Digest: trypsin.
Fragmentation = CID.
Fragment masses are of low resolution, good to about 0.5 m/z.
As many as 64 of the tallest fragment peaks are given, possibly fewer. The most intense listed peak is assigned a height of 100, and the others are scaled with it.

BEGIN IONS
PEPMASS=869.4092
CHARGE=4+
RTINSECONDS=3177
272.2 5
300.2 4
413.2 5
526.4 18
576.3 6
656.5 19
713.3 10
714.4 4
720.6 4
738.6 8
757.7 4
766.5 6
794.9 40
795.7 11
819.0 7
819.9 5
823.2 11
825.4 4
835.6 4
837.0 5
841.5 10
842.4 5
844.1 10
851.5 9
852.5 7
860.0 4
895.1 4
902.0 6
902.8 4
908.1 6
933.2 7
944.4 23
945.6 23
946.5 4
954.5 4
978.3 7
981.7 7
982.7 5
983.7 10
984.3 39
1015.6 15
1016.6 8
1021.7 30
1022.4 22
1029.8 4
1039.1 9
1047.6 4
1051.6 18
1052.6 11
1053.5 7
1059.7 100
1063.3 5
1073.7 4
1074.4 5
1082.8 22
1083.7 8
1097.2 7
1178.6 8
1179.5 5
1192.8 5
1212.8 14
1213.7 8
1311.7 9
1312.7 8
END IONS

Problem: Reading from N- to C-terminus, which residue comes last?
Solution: Residue: arginine (R).

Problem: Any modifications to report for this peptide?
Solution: Yes, namely carbamidomethylation on C14 and carbamidomethylation on C16.

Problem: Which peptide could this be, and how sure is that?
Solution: WLLIDLEHAGLHDC[Carbamidomethyl]DC[Carbamidomethyl]SGAPYPLQHWSQR, very high

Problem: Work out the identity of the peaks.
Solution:
* 1021.7 = y(26)+++
* 1082.8 = b(19)++
* 656.5 = y(10)++
* 526.4 = b(4)+ or y(8)++
* 1051.6 = y(8)+
* 1212.8 = b(21)++
* 1052.6 = y(8)+ 13C
* 713.3 = y(5)+
* 841.5 = y(6)+
* 844.1 = y(14)++
* 1039.1 = y(17)++
* 1311.7 = y(10)+
* 1312.7 = y(10)+ 13C
* 576.3 = y(4)+
* 272.2 = a(2)+
* 413.2 = b(3)+
* 842.4 = y(6)+ 13C
* 1192.8 = y(20)++
* 720.6 = y(12)++
* 714.4 = y(5)+ 13C
* 300.2 = b(2)+
* 895.1 = b(15)++
* 954.5 = y(7)+

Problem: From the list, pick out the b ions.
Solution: b2, b3, b15, b19 and b21.

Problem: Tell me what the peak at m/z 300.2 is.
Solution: It is b(2)+ at m/z 300.2: the first 2 residues (WL), charge 1+.

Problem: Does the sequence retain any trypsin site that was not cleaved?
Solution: No missed sites.

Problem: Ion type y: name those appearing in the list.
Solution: y4, y5, y6, y7, y8, y10, y12, y14, y17, y20 and y26.